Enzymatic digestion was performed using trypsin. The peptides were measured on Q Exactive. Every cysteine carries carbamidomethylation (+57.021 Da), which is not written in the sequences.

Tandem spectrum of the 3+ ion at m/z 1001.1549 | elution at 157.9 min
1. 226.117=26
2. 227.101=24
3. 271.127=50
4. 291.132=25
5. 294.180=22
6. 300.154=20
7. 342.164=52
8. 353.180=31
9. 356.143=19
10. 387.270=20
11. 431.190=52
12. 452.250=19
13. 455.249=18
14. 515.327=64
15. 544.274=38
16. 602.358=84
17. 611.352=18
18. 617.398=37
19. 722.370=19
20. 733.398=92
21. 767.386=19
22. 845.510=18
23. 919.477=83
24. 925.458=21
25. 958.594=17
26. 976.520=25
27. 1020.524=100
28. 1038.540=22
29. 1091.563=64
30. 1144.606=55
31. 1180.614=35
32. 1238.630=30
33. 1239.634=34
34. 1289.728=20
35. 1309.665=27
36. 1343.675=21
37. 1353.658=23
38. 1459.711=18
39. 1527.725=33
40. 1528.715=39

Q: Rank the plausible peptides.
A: LGTPEEIANLAAYMSSDFATWMSGAVIR (0.99)

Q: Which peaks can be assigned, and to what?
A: 227.10 (int. PE), 356.14 (int. PEE), 387.27 (y3), 515.33 (y5), 602.36 (y6), 722.37 (b7-H2O), 733.40 (y7), 919.48 (y8), 925.46 (b9), 1020.52 (y9), 1038.54 (b10), 1091.56 (y10), 1180.61 (b12), 1238.63 (y11), 1239.63 (y11 M+1), 1343.68 (b13), 1353.66 (y12), 1527.73 (y14)